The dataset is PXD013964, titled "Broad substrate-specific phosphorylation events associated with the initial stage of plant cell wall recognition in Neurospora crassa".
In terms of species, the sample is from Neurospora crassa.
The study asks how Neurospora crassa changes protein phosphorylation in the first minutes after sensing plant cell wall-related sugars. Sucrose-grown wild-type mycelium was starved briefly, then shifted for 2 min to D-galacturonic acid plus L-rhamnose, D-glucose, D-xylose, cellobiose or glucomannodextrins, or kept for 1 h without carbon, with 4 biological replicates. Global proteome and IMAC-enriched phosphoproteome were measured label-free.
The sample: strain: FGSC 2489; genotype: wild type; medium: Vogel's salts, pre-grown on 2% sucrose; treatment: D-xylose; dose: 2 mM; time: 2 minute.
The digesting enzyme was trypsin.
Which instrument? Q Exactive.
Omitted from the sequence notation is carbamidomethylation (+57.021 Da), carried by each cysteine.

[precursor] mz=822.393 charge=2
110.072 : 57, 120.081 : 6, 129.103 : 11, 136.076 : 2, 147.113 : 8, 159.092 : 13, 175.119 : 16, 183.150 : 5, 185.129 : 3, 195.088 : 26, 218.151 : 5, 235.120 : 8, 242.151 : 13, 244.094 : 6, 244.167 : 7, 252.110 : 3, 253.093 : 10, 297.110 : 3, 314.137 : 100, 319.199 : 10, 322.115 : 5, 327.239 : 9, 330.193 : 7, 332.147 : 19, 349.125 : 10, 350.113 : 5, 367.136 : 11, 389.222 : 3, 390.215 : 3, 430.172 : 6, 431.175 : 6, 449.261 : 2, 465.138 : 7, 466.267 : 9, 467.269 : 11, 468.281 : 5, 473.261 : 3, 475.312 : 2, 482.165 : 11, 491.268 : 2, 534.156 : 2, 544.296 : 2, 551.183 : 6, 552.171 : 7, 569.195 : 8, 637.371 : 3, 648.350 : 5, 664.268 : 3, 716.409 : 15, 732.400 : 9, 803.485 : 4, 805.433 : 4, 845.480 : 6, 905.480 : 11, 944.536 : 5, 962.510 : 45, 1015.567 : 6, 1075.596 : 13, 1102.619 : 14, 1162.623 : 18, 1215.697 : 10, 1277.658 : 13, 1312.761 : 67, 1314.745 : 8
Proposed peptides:
- DNHDSIGGTVTCVIR, 99%
Mods: only the fixed ones; Elemental formula: C66H110N22O25S; Bond coverage: 7 of 14; Taxon: Neurospora crassa; Observed mass: 1642.771 Da
Peak assignments: 110.072 is imm H; 962.510 is y9; 1162.623 is y11; 175.119 is y1; 1075.596 is y10; 1277.658 is y12; 482.165 is b4; 905.480 is y8; 367.136 is b3; 349.125 is b3-H2O; 569.195 is b5; 465.138 is b4-NH3; 552.171 is b5-NH3; 551.183 is b5-H2O; 350.113 is b3-NH3; 648.350 is y5; 664.268 is b6-H2O